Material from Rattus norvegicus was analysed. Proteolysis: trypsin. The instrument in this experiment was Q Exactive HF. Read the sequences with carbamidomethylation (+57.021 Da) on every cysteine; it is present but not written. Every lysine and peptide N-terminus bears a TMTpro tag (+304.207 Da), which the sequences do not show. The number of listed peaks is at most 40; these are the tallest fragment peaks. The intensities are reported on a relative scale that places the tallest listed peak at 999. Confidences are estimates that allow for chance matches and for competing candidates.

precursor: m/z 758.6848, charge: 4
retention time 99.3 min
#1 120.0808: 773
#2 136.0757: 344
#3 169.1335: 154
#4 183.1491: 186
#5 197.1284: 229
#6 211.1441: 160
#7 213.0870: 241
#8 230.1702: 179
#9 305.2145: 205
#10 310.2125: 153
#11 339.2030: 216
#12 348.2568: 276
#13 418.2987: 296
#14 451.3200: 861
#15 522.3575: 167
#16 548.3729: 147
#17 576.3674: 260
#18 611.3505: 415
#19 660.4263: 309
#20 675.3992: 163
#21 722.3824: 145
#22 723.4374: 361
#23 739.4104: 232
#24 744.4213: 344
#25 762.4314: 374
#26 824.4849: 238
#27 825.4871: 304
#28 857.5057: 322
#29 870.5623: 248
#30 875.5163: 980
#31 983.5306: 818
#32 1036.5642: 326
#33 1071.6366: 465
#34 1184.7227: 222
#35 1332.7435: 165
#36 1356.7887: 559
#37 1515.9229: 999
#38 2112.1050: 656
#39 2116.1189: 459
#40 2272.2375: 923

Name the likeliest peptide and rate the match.
IQESLPVIIVANEPLQPFQCK [99%]

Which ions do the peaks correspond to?
451.3200 [y1+] | 611.3505 [y2+] | 739.4104 [y3+] | 983.5306 [y5+] | 418.2987 [b1+] | 675.3992 [b3+] | 762.4314 [b4+] | 875.5163 [b5+] | 1071.6366 [b7+] | 1184.7227 [b8+] | 722.3824 [y3-NH3+] | 744.4213 [b4-H2O+] | 857.5057 [b5-H2O+] | 169.1335 [PV-CO internal] | 183.1491 [LP-CO internal] | 197.1284 [PV internal] | 211.1441 [LP internal] | 310.2125 [LPV internal] | 339.2030 [PLQ internal] | 120.0808 [immonium F] | 305.2145 [whole tag]

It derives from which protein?
FAT atypical cadherin 4 (Fat4, D3ZEH1), residues 3832 to 3852.